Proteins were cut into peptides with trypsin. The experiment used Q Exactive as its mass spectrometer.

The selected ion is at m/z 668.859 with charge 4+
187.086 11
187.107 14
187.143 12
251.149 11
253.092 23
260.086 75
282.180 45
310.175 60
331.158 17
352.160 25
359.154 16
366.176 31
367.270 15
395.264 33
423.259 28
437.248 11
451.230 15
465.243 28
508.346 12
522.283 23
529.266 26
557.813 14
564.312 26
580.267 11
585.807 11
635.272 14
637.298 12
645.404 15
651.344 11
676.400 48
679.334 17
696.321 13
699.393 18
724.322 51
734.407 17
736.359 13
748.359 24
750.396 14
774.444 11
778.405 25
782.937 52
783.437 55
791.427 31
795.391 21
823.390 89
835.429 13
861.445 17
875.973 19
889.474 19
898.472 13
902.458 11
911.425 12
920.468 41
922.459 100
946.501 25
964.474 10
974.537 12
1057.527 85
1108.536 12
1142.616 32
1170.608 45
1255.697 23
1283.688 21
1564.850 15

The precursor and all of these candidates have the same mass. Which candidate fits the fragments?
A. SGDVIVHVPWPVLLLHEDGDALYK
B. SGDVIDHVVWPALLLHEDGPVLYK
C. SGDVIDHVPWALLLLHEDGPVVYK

Answer: B

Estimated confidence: very strong, 99%
Interpreted peaks:
int(LH) 251.149
int(DH) 253.092
b3+ 260.086
int(PAL) 282.180
y2+ 310.175
a4+ 331.158
int(DHV) 352.160
b4+ 359.154
int(IDH) 366.176
int(PALL) 395.264
y3+ 423.259
int(DHVV) 451.230
int(VIDH) 465.243
int(PALLL) 508.346
int(HVVW) 522.283
y9++ 529.266
y10++ 585.807
int(PALLLH) 645.404
y6+ 676.400
b7+ 724.322
y13++ 734.407
y14++ 782.937
y14++ M+1 783.437
y7+ 791.427
a8+ 795.391
b8+ 823.390
y15++ 875.973
y8-H2O+ 902.458
y8+ 920.468
b9+ 922.459
y9+ 1057.527
b10+ 1108.536
y10+ 1170.608
y11+ 1283.688